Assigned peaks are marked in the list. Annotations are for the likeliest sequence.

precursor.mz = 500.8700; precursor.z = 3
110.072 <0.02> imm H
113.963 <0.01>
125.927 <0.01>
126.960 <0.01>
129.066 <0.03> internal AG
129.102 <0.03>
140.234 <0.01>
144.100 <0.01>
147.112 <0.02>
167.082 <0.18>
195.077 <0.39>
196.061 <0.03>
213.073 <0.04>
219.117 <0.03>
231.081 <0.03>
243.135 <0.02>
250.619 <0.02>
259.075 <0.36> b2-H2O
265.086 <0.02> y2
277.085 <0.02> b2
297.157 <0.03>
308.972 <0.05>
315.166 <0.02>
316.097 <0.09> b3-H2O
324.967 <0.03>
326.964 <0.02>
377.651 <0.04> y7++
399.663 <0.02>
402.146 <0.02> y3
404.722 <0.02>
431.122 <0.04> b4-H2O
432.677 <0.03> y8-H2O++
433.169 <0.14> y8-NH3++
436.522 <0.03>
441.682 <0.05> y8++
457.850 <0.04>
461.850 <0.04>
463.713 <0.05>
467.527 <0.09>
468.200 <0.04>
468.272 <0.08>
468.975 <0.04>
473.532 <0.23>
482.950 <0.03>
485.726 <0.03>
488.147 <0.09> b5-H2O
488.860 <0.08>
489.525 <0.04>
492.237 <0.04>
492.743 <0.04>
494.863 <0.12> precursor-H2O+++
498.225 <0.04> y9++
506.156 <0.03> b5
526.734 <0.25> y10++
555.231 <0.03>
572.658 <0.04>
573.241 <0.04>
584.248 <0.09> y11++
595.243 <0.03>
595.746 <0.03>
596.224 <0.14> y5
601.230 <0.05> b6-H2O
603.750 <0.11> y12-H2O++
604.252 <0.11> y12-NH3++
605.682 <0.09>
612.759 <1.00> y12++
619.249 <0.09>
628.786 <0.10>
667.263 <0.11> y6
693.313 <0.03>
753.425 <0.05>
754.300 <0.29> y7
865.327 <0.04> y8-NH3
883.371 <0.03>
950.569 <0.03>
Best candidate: EM(+15.99)GDGLQSAGHHMD
P(correct): 90%
Molecular formula: C58H89N19O24S2
Precursor mass error: +7.5 ppm
Explained intensity: 57%
Backbone bonds with an ion: 10 of 13
Source protein: Sorting nexin-4 (SNX4, O95219)
Taxon: Homo sapiens
Measured neutral mass: 1499.588 Da
Order not fixed by the main ion series: E1-M2, G10-H11, M13-D14

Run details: The biological material was derived from Homo sapiens. MS/MS fragmentation: HCD.